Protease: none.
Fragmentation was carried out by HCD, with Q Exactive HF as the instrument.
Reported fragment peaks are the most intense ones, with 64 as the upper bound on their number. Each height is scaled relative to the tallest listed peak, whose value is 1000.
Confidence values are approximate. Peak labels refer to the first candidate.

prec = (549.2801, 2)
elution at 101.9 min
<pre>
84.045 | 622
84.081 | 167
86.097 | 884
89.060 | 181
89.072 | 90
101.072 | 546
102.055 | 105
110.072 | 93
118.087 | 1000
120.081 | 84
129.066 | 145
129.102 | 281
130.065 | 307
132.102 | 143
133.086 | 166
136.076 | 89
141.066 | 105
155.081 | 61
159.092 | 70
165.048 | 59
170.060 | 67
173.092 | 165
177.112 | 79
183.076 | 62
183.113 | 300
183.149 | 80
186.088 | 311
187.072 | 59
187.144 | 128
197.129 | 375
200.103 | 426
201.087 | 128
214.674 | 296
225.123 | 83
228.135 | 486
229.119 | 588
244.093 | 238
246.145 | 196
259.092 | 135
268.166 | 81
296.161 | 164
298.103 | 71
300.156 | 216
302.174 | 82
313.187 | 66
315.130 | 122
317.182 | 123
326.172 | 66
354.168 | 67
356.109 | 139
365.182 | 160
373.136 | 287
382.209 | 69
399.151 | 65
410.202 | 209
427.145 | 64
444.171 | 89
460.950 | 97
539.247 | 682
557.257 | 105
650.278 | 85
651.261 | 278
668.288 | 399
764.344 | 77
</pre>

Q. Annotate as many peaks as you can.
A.
84.05  a1
86.10  imm. L/I
101.07  imm. Q
102.06  imm. E
118.09  y1
186.09  int AN
197.13  a2
200.10  int AQ
225.12  b2
228.14  y2-H2O
229.12  y2-NH3
244.09  int NE
246.15  y2
259.09  int EE
268.17  a3
296.16  b3
300.16  y3-NH3
313.19  int IAQ
315.13  int ANE
317.18  y3
373.14  int NEE
382.21  a4
410.20  b4
444.17  int ANEE
539.25  b5
650.28  b6-H2O
651.26  b6-NH3
668.29  b6
764.34  b7-NH3

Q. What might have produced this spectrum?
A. [Gln->pyro-Glu]-QLANEEIAQV [99%]

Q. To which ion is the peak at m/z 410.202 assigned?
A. m/z 410.202: b4, the first 4 residues (QLAN), charge 1+.